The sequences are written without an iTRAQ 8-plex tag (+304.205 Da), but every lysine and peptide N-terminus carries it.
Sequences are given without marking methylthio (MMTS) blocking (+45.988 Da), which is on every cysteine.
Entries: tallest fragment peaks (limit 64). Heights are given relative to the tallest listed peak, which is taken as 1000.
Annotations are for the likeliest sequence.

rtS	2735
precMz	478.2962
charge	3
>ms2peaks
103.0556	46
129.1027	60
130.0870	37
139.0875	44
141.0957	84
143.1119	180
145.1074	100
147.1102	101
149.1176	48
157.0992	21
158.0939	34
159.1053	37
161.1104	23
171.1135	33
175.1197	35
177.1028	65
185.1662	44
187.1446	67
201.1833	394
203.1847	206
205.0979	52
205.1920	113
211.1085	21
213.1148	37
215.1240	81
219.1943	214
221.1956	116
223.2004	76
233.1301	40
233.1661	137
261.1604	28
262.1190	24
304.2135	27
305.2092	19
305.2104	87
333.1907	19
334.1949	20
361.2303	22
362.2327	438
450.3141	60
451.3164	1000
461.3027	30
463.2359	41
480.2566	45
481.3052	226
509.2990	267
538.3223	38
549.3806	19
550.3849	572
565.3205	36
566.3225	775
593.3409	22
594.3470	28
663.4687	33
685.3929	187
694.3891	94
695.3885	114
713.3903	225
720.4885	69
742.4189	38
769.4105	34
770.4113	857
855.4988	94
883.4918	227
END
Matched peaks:
171.1135	int. GL
177.1028	int. FG-CO
205.0979	int. FG
262.1190	int. GFG
305.2104	tag ion
362.2327	b1
451.3164	y1
481.3052	a2
509.2990	b2
538.3223	a3
550.3849	y2
566.3225	b3
663.4687	y3
685.3929	a4
713.3903	b4
720.4885	y4
742.4189	a5
770.4113	b5
855.4988	a6
883.4918	b6
Candidate: GFGFGLVK
ID confidence: 99%
Mods: only the fixed ones
Error: -2.2 ppm
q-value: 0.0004

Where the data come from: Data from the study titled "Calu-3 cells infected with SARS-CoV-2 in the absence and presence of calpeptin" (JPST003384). The specimen is from Homo sapiens. Sample conditions: strain: Calu-3; material: cells. Cleaved with trypsin. Tandem mass spectra were obtained on TripleTOF 5600.